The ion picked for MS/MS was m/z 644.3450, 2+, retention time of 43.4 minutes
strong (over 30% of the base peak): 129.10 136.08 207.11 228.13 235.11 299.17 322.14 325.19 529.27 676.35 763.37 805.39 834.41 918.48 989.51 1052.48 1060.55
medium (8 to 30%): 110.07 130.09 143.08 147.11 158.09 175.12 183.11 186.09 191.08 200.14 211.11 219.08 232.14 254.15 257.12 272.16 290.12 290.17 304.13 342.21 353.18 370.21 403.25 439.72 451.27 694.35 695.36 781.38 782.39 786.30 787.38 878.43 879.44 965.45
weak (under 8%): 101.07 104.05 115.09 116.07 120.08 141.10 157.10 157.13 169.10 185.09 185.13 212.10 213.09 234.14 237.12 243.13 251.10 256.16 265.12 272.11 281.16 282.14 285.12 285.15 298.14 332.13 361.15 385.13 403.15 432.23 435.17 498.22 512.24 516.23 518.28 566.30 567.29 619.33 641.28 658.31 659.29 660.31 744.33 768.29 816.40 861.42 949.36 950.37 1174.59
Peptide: LNAAIEGTDLE(me)K
Posterior probability: 0.90
Monoisotopic mass: 1286.6718 Da; Precursor error: +2.8 ppm; Bond coverage: 11 of 11; Neutral mass: 1286.675 Da; Residues whose order the peaks leave open: none
What each peak is: 228.13 b2, 676.35 y6, 299.17 b3, 805.39 y7, 918.48 y8, 989.51 y9, 1060.55 y10, 129.10 y1-H2O, 370.21 b4, 353.18 b4-NH3, 211.11 b2-NH3, 257.12 int(NAA), 147.11 y1, 787.38 y7-H2O, 403.25 y3, 200.14 a2, 290.17 y2, 130.09 y1-NH3, 272.16 y2-H2O, 342.21 a4, 518.28 y4, 256.16 int(AAI), 282.14 b3-NH3, 1174.59 y11, 403.15 int(EGTD), 619.33 y5, 281.16 b3-H2O

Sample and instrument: Organism(s): Maribacter sp. MAR_2009_72. The sample: strain: MAR_2009_72 (DSM 29384); material: cells; medium: HaHa_100V with 0.3 g/L casamino acids; treatment: galactose; dose: 2 g/L; time: harvest at OD600 0.25. Proteins were cut into peptides with trypsin. Spectra were acquired by HCD fragmentation; the instrument was Q Exactive HF.